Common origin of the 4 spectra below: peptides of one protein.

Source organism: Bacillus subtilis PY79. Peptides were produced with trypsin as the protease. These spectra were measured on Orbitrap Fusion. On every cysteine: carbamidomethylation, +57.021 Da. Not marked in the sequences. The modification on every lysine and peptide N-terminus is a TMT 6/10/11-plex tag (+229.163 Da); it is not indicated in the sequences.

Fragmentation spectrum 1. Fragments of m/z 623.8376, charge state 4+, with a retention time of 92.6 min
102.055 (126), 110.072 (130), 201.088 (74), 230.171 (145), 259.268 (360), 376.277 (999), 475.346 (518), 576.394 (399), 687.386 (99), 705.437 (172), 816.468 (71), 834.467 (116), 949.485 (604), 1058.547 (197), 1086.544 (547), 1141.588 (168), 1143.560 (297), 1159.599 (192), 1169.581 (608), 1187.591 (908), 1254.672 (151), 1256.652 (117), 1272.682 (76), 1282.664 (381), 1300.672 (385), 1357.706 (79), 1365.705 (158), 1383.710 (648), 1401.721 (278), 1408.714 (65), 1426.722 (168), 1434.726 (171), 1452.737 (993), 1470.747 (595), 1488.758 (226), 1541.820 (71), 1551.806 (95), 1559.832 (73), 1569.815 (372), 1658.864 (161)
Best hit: GAVTEFDHTLTSVAEETVK - 99%
Annotated peaks: y1+ 376.277 | b9+ 1187.591 | b11-H2O+ 1383.710 | b9-H2O+ 1169.581 | b7+ 949.485 | b12-H2O+ 1470.747 | b8+ 1086.544 | y2+ 475.346 | y3+ 576.394 | b10+ 1300.672 | b10-H2O+ 1282.664 | b13-H2O+ 1569.815 | b11+ 1401.721 | b12+ 1488.758 | a8+ 1058.547 | a9+ 1159.599 | y4+ 705.437 | b14+ 1658.864 | tag ion 230.171 | imm(H) 110.072 | imm(E) 102.055 | b5+ 687.386 | a10+ 1272.682 | internal-AE 201.088 | y5-H2O+ 816.468

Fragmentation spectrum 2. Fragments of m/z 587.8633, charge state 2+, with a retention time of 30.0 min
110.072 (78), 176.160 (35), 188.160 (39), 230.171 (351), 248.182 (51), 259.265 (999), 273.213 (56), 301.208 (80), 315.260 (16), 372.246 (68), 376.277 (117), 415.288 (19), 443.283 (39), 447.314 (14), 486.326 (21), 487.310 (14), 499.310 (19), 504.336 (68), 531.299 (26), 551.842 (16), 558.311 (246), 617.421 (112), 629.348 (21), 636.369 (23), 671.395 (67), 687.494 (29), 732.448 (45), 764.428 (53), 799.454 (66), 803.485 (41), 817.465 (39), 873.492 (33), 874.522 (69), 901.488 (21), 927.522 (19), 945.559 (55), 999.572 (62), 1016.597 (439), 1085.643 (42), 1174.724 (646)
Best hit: AAADIQK - 99%
Annotated peaks: p+ 1174.724 | tag ion 230.171 | b4+ 558.311 | y1+ 376.277 | y3+ 617.421 | b1+ 301.208 | y6+ 874.522 | y2+ 504.336 | b2+ 372.246 | b5+ 671.395 | b6+ 799.454 | a1+ 273.213 | y4+ 732.448 | y5+ 803.485 | b3+ 443.283 | y2-H2O+ 486.326 | a3+ 415.288 | y2-NH3+ 487.310

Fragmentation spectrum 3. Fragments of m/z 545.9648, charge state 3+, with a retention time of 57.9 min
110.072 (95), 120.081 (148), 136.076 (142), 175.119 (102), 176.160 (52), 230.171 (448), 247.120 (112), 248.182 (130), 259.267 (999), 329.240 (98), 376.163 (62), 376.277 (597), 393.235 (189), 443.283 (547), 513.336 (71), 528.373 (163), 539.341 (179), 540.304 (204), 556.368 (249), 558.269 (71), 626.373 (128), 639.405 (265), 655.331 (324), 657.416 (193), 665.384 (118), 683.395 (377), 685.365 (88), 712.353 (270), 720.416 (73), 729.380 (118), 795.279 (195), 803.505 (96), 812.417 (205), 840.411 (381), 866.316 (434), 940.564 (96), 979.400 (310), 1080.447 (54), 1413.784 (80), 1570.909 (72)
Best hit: YFDGQIGSYK - 99%
Annotated peaks: y1+ 376.277 | tag ion 230.171 | b5+ 840.411 | y4+ 683.395 | b3+ 655.331 | b4+ 712.353 | a5+ 812.417 | b2+ 540.304 | b1+ 393.235 | y2+ 539.341 | imm(F) 120.081 | imm(Y) 136.076 | y3+ 626.373 | y4-H2O+ 665.384

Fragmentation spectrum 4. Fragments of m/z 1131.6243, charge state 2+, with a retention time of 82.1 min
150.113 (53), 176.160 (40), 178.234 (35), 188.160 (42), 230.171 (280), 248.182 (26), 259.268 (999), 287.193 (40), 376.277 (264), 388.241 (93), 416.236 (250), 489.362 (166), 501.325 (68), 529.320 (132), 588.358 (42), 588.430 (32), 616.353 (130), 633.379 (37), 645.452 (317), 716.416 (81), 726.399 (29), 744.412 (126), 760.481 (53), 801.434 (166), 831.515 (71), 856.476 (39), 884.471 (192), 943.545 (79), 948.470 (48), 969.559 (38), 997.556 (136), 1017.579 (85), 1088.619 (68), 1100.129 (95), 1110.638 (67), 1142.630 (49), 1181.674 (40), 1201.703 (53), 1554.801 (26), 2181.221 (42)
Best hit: GELSQGM[Oxidation]ILAGEADGVLK - 99%
Annotated peaks: y4+ 645.452 | tag ion 230.171 | y1+ 376.277 | b2+ 416.236 | b7-CH4SO+ 884.471 | b6+ 801.434 | y2+ 489.362 | b8-CH4SO+ 997.556 | b3+ 529.320 | b4+ 616.353 | b5+ 744.412 | a2+ 388.241 | y8+ 1017.579 | a5+ 716.416 | y6+ 831.515 | a3+ 501.325 | y9+ 1088.619 | b9-CH4SO+ 1110.638 | y5+ 760.481 | y10+ 1201.703 | b7+ 948.470 | a4+ 588.358 | b10-CH4SO+ 1181.674 | b1+ 287.193 | y3+ 588.430 | b5-H2O+ 726.399

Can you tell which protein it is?
Methionine--tRNA ligase (metG, P37465).

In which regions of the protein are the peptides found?
AAADIQK (77-83), YFDGQIGSYK (381-390), GAVTEFDHTLTSVAEETVK (391-409), GELSQGMILAGEADGVLK (632-649).

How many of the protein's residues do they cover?
The covered part amounts to 54 of 664 residues (8%).